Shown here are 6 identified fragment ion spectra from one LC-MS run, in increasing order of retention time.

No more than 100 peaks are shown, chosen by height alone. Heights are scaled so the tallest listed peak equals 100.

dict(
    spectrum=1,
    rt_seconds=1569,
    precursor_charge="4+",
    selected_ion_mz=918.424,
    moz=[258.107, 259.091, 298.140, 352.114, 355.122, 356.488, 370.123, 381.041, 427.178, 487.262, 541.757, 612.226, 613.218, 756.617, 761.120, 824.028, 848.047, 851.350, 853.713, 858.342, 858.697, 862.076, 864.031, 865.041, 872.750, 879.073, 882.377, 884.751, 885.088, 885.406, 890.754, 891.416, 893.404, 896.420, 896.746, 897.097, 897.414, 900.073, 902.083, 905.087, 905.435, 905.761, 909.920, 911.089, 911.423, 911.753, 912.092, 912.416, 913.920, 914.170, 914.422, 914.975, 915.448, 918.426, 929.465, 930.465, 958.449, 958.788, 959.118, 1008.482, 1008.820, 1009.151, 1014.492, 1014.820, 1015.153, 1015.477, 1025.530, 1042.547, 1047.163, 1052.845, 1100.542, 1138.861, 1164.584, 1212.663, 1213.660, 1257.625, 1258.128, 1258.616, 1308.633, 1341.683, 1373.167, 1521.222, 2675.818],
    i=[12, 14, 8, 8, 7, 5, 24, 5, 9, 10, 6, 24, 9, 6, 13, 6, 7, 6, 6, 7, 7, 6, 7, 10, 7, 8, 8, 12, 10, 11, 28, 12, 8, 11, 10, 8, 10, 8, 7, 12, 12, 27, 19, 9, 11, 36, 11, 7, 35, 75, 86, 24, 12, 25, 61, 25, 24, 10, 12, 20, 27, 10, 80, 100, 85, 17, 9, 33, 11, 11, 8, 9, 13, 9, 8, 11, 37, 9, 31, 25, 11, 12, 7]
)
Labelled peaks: y8 929.465; y9 +L 1042.547; y11 +GI 1212.663; y12 +E 1341.683; y20++ 1164.584; y22++ +GE 1257.625; y24+++ +ET 915.448; y25+++ +E 958.449; y27++ +PA 1521.222; y27+++ 1014.492; b2 +QE 258.107; y9-NH3 1025.530; b3-NH3 370.123; b5-H2O 612.226; b5-NH3 613.218; parent-H2O++++ 913.920; parent-NH3++++ 914.170; parent++++ 918.426; internal EE 259.091; internal PAE 298.140; internal PAEE 427.178; parent-NH3++++ 13C 914.422; y8 13C 930.465; y25+++ 13C 958.788; y25+++ 13C2 959.118; y27+++ 13C 1014.820; y27+++ 13C2 1015.153; y11 13C 1213.660
Top candidate: QEEENPAEETGEEKQDTQEKEGILPERAEEAK
Chance of being right: 0.90
Matched intensity: 56%
Backbone bonds with an ion: 10 of 31

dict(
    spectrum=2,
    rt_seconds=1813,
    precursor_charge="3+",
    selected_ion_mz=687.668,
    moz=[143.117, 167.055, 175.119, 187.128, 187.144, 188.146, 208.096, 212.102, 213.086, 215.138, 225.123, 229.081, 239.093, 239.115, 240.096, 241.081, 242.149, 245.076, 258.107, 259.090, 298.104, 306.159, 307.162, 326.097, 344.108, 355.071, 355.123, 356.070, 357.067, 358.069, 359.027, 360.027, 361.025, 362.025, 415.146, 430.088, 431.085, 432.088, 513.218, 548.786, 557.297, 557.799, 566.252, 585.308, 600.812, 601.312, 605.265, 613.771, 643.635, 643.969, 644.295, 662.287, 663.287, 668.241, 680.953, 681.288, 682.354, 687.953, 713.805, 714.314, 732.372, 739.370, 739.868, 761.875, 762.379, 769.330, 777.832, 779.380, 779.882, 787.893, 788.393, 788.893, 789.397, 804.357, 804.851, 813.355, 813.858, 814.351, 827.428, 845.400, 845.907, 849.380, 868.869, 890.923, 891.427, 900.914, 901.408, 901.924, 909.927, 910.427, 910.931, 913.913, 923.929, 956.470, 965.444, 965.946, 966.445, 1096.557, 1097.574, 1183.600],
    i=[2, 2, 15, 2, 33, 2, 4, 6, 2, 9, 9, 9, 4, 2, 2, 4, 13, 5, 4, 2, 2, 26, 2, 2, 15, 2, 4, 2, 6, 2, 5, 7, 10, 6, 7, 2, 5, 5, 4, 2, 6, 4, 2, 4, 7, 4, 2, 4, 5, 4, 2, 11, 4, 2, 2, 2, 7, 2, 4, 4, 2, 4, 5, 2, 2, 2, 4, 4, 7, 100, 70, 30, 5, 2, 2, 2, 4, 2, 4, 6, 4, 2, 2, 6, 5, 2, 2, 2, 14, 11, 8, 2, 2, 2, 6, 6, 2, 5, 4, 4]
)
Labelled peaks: y1 +R 175.119; y5 585.308; y6 +F 732.372; y9++ +PQR 557.297; y10++ +S 600.812; y12++ +NY 739.370; y13++ +P 787.893; y14++ +D 845.400; y15++ +E 909.927; b2 +LQ 242.149; y9-NH3 1096.557; y9-NH3++ 548.786; y10-NH3 1183.600; y13-NH3++ 779.380; y15-H2O++ 900.914; y16-NH3++ 965.444; b2-NH3 225.123; internal PN 212.102; internal DP 213.086; internal QE-H2O 240.096; internal ED 245.076; internal QE 258.107; y9++ 13C 557.799; y10++ 13C 601.312; y12++ 13C 739.868; y13-NH3++ 13C 779.882; y13++ 13C 788.393; y13++ 13C2 788.893; y13++ 13C3 789.397; y14++ 13C 845.907; y15-H2O++ 13C 901.408; y15++ 13C 910.427; y15++ 13C2 910.931; y16-NH3++ 13C 965.946; y16-NH3++ 13C2 966.445
Top candidate: LQEDPNYSPQRFPNAQR with an M+1 precursor
Chance of being right: 0.90
Matched intensity: 56%
Backbone bonds with an ion: 9 of 16

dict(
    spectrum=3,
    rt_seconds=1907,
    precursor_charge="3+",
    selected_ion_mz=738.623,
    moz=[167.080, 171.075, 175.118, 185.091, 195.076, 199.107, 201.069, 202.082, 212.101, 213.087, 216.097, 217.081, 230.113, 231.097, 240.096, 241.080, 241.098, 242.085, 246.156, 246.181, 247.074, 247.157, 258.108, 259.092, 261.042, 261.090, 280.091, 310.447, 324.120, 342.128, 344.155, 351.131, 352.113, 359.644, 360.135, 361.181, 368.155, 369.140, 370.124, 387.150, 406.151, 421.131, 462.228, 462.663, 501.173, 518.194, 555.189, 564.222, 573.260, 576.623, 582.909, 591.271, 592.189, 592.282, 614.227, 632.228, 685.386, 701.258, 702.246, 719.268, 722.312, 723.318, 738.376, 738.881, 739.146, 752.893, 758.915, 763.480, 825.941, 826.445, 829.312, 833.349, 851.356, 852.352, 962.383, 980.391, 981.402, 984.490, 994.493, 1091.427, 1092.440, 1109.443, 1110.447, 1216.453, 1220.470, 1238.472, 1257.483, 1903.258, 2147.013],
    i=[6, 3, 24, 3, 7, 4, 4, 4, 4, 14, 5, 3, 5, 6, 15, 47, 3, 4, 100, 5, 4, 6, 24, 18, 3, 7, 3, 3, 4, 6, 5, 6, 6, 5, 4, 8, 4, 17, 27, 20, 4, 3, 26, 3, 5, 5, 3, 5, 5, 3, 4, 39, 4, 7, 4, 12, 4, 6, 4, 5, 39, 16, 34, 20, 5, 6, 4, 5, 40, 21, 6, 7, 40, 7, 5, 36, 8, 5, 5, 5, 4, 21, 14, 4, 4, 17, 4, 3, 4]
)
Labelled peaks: y1 +R 175.118; y2 +A 246.156; y3 +D 361.181; y4 +T 462.228; y5 +E 591.271; y6 +M 722.312; y7 +E 851.356; y8 +E 980.391; y9 +E 1109.443; y10 +E 1238.472; b2 +QE 258.108; b3 +E 387.150; b4 +M 518.194; b5 +N 632.228; b6 +S 719.268; y3-NH3 344.155; y5-H2O 573.260; y7-H2O 833.349; y8-H2O 962.383; y9-H2O 1091.427; y10-H2O 1220.470; b2-H2O 240.096; b2-NH3 241.080; b3-H2O 369.140; b3-NH3 370.124; b5-H2O 614.227; b6-H2O 701.258; b6-NH3 702.246; b7-H2O 829.312; b10-NH3 1216.453; a2 230.113; internal NS 202.082; internal ET-H2O 213.087; internal SQ 216.097; internal TD 217.081; internal ET 231.097; internal EE 259.092; internal EM 261.090; b2-H2O 13C 241.098; b2-NH3 13C 242.085; y2 13C 247.157; y6 13C 723.318; y7 13C 852.352; y8 13C 981.402; y9-H2O 13C 1092.440; y9 13C 1110.447
Top candidate: QEEMNSQQEEEEMETDAR with an M+1 precursor
Chance of being right: 0.90
Matched intensity: 71%
Backbone bonds with an ion: 15 of 17

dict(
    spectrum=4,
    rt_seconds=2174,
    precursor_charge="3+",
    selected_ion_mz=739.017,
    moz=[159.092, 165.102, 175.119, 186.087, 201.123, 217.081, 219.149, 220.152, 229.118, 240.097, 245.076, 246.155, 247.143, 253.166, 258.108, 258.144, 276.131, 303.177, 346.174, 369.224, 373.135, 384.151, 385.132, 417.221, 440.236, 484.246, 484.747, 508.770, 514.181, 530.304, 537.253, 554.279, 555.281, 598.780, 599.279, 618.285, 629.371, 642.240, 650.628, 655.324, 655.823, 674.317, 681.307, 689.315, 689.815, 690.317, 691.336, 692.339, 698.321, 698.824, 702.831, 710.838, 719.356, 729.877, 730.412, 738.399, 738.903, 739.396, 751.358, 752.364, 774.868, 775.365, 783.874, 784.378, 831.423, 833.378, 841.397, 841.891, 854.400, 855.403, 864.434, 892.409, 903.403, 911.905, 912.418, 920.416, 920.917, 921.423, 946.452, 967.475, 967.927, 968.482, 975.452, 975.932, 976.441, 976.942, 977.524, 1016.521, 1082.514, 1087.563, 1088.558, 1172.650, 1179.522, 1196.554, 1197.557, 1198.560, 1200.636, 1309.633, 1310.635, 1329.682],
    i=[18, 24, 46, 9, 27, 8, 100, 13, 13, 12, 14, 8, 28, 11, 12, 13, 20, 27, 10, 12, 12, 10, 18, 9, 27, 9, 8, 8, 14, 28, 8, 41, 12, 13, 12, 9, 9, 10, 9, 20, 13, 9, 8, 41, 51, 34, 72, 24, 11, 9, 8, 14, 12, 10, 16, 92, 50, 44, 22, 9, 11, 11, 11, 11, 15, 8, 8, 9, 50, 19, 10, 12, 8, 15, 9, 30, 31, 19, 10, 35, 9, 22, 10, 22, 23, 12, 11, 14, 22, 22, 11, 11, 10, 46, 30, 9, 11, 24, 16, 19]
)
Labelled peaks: y1 +R 175.119; y2 +Q 303.177; y3 +H 440.236; y4 +N 554.279; y5 +H 691.336; y5++ 346.174; y6 +Y 854.400; y7 +L 967.475; y7++ 484.246; y8 +D 1082.514; y9 +N 1196.554; y9++ 598.780; y10 +L 1309.633; y10++ 655.324; y11++ +Q 719.356; y12++ +E 783.874; y13++ +D 841.397; y15++ +GT 920.416; b2 +VF 247.143; y4-NH3 537.253; y5-NH3 674.317; y9-NH3 1179.522; y11-NH3++ 710.838; y12-H2O++ 774.868; y15-NH3++ 911.905; y16-H2O++ 975.452; y16-NH3++ 975.932; a2 219.149; internal QG 186.087; internal DL-CO 201.123; internal TD 217.081; internal DL 229.118; internal EQ-H2O 240.097; internal DE 245.076; internal EQ 258.108; internal FQ 276.131; internal DEQ 373.135; a2 13C 220.152; y7++ 13C 484.747; y4 13C 555.281; y9++ 13C 599.279; y10++ 13C 655.823; y5 13C 692.339; y12-H2O++ 13C 775.365; y12++ 13C 784.378; y13++ 13C 841.891; y6 13C 855.403; y15++ 13C 920.917; y15++ 13C2 921.423; y7 13C 968.482; y16-NH3++ 13C 976.441; y16-NH3++ 13C2 976.942; y9 13C 1197.557; y9 13C2 1198.560; y10 13C 1310.635
Top candidate: VFQGTDEQLNDLYHNHQR with an M+1 precursor
Chance of being right: 0.90
Matched intensity: 59%
Backbone bonds with an ion: 15 of 17

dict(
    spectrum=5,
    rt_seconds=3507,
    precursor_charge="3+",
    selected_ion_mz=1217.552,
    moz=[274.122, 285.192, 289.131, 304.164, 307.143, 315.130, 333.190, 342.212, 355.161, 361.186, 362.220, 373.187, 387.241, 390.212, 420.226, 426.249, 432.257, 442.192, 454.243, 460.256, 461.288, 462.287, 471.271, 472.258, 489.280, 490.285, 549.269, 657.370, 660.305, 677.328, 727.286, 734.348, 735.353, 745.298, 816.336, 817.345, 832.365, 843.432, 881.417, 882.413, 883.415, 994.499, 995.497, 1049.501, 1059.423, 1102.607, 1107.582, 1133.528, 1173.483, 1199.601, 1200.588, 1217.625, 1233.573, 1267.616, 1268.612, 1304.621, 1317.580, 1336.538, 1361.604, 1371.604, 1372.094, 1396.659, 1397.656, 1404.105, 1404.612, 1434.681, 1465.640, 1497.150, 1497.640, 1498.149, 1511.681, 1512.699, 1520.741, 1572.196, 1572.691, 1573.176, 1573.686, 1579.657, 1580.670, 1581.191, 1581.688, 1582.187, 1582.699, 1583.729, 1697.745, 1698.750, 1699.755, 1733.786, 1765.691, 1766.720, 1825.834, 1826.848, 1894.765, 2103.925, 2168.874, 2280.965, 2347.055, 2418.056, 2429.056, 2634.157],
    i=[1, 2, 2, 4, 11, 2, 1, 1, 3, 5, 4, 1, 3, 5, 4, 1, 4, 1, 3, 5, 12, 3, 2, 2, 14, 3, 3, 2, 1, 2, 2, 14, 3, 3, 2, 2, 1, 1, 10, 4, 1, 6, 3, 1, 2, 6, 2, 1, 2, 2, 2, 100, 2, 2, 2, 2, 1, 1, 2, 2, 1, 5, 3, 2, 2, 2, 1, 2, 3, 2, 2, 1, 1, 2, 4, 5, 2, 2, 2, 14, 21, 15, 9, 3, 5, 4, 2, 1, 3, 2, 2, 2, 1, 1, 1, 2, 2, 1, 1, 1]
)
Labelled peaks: y2 +C[+57.0215]K 307.143; y3 +I 420.226; y4 +E 549.269; y5 +Q 677.328; y6 +G 734.348; y7 +F 881.417; y8 +L 994.499; y9 +L 1107.582; y10 +C[+57.0215] 1267.616; y11 +E 1396.659; y12 +D 1511.681; y14 +DA 1697.745; y15 +K 1825.834; y25++ 1404.105; y27++ +GE 1497.150; y29++ +PA 1581.191; b4 390.212; b5 +V 489.280; b7 +PA 657.370; b9 +GE 843.432; b13 1233.573; y2-H2O 289.131; y5-NH3 660.305; b4-NH3 373.187; b5-H2O 471.271; b5-NH3 472.258; a4 362.220; a5 461.288; internal C[+57.0215]L 274.122; internal GFV 304.164; internal GQE 315.130; internal KGF 333.190; internal PAGE 355.161; internal KGFV 432.257; internal PAGES 442.192; a5 13C 462.287; b5 13C 490.285; y6 13C 735.353; y7 13C 882.413; y7 13C2 883.415; y8 13C 995.497; y10 13C 1268.612; y11 13C 1397.656; y25++ 13C 1404.612; y27++ 13C 1497.640; y27++ 13C2 1498.149; y29++ 13C 1581.688; y29++ 13C2 1582.187; y29++ 13C3 1582.699; y14 13C 1698.750; y14 13C2 1699.755; y15 13C 1826.848
Top candidate: GKGFVPAGESSSEAGGENYKDADEC[+57.0215]LLFGQEIC[+57.0215]K with an M+1 precursor
Chance of being right: 0.90
Matched intensity: 54%
Backbone bonds with an ion: 18 of 33

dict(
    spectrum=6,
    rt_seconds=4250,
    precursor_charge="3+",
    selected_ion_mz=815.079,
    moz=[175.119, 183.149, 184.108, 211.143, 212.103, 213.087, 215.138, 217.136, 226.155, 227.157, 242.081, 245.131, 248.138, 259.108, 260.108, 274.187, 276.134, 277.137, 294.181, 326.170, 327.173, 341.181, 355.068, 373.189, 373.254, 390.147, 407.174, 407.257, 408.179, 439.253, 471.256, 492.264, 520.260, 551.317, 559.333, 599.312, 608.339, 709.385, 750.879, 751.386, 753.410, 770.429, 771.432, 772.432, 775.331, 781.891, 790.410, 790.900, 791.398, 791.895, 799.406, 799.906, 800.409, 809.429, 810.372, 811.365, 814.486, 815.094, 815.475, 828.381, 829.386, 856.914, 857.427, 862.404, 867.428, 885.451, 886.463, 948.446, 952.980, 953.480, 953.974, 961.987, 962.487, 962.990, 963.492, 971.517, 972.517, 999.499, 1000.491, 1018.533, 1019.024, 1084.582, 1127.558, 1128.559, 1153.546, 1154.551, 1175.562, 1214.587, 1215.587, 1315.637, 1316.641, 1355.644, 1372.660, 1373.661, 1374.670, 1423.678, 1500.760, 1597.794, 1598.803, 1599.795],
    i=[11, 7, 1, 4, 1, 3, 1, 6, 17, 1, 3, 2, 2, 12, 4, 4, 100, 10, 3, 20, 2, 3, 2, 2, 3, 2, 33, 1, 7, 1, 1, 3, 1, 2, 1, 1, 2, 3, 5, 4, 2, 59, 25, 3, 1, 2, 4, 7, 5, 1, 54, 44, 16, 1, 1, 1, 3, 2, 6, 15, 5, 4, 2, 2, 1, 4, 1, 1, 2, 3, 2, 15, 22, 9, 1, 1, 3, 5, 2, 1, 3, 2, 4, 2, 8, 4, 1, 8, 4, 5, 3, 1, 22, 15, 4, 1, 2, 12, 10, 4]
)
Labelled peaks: y1 +R 175.119; y2 +V 274.187; y3 +V 373.254; y4 +W 559.333; y6 +PN 770.429; y7 +D 885.451; y8 +N 999.499; y9 +Q 1127.558; y10 +S 1214.587; y11 +T 1315.637; y12 +G 1372.660; y13 +K 1500.760; y13++ 750.879; y14 +P 1597.794; y14++ 799.406; y15++ +D 856.914; y17++ +PL 961.987; y18++ +I 1018.533; b2 +FQ 276.134; b3 +M 407.174; b4 +I 520.260; y6-NH3 753.410; y14-NH3++ 790.900; y17-H2O++ 952.980; b2-NH3 259.108; b3-NH3 390.147; a2 248.138; a4 492.264; internal IP-CO 183.149; internal PN-CO 184.108; internal IP 211.143; internal PN 212.103; internal DP 213.087; internal MI-CO 217.136; internal PK 226.155; internal MI 245.131; internal QM 260.108; internal PLD 326.170; internal DPK 341.181; internal QMI 373.189; internal IPLD 439.253; internal PKGTS 471.256; internal PLDPK 551.317; internal PKGTSQ 599.312; internal PLDPKG 608.339; internal PK 13C 227.157; b2 13C 277.137; internal PLD 13C 327.173; b3 13C 408.179; y13++ 13C 751.386; y6 13C 771.432; y6 13C2 772.432; y14-NH3++ 13C 791.398; y14-NH3++ 13C2 791.895; y14++ 13C 799.906; y14++ 13C2 800.409; y17-H2O++ 13C 953.480; y17-H2O++ 13C2 953.974; y17++ 13C 962.487; y17++ 13C2 962.990; y17++ 13C3 963.492; y9 13C 1128.559; y10 13C 1215.587; y11 13C 1316.641; y12 13C 1373.661; y12 13C2 1374.670; y14 13C 1598.803; y14 13C2 1599.795
Top candidate: FQMIPLDPKGTSQNDPNWVVR with an M+1 precursor
Chance of being right: 0.90
Matched intensity: 88%
Backbone bonds with an ion: 17 of 20

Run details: The sample is from Homo sapiens. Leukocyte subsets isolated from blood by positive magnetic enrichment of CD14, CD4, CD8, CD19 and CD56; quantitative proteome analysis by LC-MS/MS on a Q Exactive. Sample conditions: clinical group: rheumatoid arthritis; material: CD4+ T cells; treatment: tocilizumab; time: 4 months; method: LC-MS/MS Q Exactive. Digest: trypsin. Fragmentation = HCD.